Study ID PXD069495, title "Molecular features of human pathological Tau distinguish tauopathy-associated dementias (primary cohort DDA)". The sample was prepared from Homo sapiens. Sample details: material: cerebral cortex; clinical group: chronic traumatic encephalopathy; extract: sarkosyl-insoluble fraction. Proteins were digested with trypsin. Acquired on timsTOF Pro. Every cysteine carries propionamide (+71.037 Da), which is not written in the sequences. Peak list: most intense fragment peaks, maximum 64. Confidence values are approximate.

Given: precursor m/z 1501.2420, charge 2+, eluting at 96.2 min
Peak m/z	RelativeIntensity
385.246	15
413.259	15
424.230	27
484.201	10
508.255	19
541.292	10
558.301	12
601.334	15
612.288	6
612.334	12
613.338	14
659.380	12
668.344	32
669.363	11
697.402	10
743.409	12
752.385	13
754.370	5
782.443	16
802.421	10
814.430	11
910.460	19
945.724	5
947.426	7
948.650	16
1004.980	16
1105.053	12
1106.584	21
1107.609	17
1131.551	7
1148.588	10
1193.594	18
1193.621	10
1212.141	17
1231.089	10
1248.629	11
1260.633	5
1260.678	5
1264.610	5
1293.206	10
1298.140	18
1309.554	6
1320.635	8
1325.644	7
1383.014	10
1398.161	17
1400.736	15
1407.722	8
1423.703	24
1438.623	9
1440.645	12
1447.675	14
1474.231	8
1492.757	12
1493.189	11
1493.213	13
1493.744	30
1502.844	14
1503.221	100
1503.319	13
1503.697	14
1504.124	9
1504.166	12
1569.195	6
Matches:
  VAELQAGTCFINNYNVSPVELPFGGYK (prob. 0.90)
PTMs: only the fixed ones | Formula: C137H205N33O41S | Calculated mass: 3000.4691 Da | Explained intensity: 17% | Backbone bonds with an ion: 7 of 26 | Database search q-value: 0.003 | Precursor neutral mass: 3000.469 Da | Residues whose order the peaks leave open: V1-Q5, T8-V16, P18-V19, E20-L21, P22-K27
Annotated peaks: 668.34 = y6; 910.46 = y8 +EL; 1106.58 = y10 +PV; 1193.62 = y11 +S; 1231.09 = y22++; 541.29 = b5; 612.33 = b6 +A; 669.36 = b7 +G; 752.39 = b8-H2O; 1492.76 = parent-NH3++